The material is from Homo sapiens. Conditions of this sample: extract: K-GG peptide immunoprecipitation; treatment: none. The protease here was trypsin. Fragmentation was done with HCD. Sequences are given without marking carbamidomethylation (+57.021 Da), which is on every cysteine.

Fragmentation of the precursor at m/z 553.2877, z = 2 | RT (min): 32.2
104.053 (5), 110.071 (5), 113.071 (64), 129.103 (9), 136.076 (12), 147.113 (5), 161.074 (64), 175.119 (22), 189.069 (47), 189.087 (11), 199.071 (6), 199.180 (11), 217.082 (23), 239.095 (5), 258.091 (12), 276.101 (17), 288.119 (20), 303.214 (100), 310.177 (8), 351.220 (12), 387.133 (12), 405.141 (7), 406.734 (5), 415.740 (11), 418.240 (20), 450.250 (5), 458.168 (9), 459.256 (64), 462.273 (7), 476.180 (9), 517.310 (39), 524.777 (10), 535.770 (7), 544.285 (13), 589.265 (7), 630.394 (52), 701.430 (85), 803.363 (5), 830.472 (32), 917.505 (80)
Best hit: GMSEALVDKR
Match confidence: almost certain
Modifications: none
Theoretical neutral mass: 1104.5597 Da
Mass error: +1.0 ppm
Explained intensity: 86%
Bonds covered: 9 of 9
Source protein: RAB11-binding protein RELCH (RELCH, Q9P260)
Location: 994-1003
Residues the ladder does not order: none
Peaks accounted for:
m/z 175.119: y1
m/z 303.214: y2
m/z 418.240: y3
m/z 517.310: y4
m/z 630.394: y5
m/z 701.430: y6
m/z 351.220: y6^2
m/z 830.472: y7
m/z 415.740: y7^2
m/z 917.505: y8
m/z 459.256: y8^2
m/z 524.777: y9^2
m/z 189.069: b2
m/z 276.101: b3
m/z 405.141: b4
m/z 476.180: b5
m/z 589.265: b6
m/z 803.363: b8
m/z 406.734: y7-H2O^2
m/z 450.250: y8-H2O^2
m/z 258.091: b3-H2O
m/z 387.133: b4-H2O
m/z 458.168: b5-H2O
m/z 161.074: a2
m/z 544.285: parent-H2O^2
m/z 189.087: int(SE-CO)
m/z 199.071: int(SE-H2O)
m/z 217.082: int(SE)
m/z 288.119: int(SEA)
m/z 104.053: immonium M